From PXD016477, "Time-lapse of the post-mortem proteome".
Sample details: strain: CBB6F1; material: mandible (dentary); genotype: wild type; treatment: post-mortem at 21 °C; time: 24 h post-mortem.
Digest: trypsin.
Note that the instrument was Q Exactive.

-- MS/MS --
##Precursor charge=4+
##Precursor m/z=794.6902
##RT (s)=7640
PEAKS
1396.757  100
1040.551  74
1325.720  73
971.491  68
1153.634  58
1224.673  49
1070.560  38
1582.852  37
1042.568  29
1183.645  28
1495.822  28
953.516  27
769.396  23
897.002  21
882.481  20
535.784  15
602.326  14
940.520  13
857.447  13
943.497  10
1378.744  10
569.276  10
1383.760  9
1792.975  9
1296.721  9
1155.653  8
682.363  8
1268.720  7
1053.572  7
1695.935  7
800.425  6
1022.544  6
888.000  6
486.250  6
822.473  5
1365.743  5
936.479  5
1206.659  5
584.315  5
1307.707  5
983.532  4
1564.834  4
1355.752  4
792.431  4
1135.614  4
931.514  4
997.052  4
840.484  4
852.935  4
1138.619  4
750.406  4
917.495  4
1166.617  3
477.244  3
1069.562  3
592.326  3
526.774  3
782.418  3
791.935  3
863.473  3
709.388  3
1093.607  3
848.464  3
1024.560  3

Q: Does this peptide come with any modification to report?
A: None to report.

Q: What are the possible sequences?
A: LRSSASPTGNVLLSPLSVATALSALSLGAEHR [99%]

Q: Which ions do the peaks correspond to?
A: 1396.757 [y14+] | 1040.551 [y10+] | 1325.720 [y13+] | 971.491 [b10+] | 1153.634 [y11+] | 1224.673 [y12+] | 1070.560 [b11+] | 1582.852 [y16+] | 1042.568 [a11+] | 1183.645 [b12+] | 1495.822 [y15+] | 953.516 [y9+] | 769.396 [y7+] | 897.002 [y18++] | 882.481 [y8+] | 535.784 [b11++] | 602.326 [b6+] | 940.520 [y19++] | 857.447 [b9+] | 943.497 [a10+] | 1378.744 [y14-H2O+] | 569.276 [y5+] | 1383.760 [b14+] | 1296.721 [b13+] | 1155.653 [a12+] | 682.363 [y6+] | 1695.935 [y17+] | 800.425 [b8+] | 1022.544 [y10-H2O+] | 888.000 [y18-H2O++] | 486.250 [b10++] | 1365.743 [b14-H2O+] | 1206.659 [y12-H2O+] | 584.315 [b6-H2O+] | 1307.707 [y13-H2O+] | 1564.834 [y16-H2O+] | 792.431 [y16++ M+1] | 1135.614 [y11-H2O+] | 931.514 [y19-H2O++] | 997.052 [y20++] | 1166.617 [b12-NH3+] | 477.244 [b10-H2O++] | 592.326 [b12++] | 526.774 [b11-H2O++] | 782.418 [b8-H2O+] | 791.935 [y16++]